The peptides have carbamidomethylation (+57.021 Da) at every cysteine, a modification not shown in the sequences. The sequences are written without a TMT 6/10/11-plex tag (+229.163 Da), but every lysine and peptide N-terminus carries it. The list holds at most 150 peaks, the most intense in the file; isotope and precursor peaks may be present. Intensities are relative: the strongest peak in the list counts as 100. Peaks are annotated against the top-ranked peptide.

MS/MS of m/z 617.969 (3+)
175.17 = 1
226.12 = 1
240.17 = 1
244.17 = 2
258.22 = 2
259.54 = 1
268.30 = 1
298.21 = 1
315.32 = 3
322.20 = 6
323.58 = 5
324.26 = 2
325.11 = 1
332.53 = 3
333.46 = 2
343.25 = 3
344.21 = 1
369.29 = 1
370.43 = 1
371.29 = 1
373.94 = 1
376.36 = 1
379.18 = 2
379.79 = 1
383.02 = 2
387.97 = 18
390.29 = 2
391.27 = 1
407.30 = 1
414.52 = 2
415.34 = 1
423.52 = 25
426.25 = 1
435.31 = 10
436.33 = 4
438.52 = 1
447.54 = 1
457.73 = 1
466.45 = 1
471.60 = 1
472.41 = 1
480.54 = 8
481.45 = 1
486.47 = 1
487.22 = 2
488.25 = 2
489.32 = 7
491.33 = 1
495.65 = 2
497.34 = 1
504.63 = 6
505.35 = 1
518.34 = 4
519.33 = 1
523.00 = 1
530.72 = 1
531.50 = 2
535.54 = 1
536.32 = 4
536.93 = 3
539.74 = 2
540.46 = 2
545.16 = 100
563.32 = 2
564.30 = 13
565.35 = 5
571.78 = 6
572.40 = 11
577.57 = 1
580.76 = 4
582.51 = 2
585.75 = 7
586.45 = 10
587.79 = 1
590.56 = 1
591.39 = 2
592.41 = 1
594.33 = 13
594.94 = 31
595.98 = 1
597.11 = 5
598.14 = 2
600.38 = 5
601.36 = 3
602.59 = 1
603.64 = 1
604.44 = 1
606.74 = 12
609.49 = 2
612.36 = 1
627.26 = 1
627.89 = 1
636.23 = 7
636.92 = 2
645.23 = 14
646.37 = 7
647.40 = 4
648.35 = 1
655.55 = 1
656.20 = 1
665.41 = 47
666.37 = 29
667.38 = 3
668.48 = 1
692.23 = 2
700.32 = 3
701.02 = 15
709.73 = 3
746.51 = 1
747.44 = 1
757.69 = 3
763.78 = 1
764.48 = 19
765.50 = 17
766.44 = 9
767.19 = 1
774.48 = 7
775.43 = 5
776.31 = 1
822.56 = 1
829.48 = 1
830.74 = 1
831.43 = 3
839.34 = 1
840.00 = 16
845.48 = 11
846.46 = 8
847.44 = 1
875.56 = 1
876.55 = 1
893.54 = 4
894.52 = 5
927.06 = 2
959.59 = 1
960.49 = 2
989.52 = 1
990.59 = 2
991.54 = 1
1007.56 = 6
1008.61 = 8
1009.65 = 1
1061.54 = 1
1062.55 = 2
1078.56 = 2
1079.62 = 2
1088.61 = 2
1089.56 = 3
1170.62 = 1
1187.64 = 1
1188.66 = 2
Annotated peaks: 545.16 is b7++, 665.41 is y5, 423.52 is b5++, 764.48 is y6, 387.97 is b4++, 645.23 is b9++, 594.33 is b8++, 564.30 is y4, 845.48 is b5, 435.31 is y3, 480.54 is b6++, 774.48 is b4, 1007.56 is y8, 322.20 is y2, 565.35 is y4 isotope, 893.54 is y7, 518.34 is b2, 436.33 is y3 isotope, 390.29 is b1, 539.74 is y9++, 1088.61 is b7, 519.33 is b2 isotope, 391.27 is b1 isotope
Top candidate: CQQQANEVTEIM(ox)R, 0.99
Formula: C71[13C]4H127N22[15N]O27S2 | Theoretical neutral mass: 1850.8818 Da | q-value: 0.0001 | Source protein: Vesicle-associated membrane protein 5 (VAMP5, O95183) | Order taken from the database: M12-R13

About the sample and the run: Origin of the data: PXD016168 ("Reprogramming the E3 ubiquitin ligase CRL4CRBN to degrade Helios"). Sample: Homo sapiens. Conditions of this sample: run type: fraction series; strain: Jurkat; material: cells; health: T-cell acute lymphoblastic leukemia cell line; time: 4 hours; tmt channels: vehicle (DMSO) x3, ALV1 1 µM, ALV2 1 µM; fraction: 12. The digest was prepared with trypsin. The spectra come from Orbitrap Fusion Lumos, and fragmentation was by CID. Fragment m/z values are accurate only to about 0.5.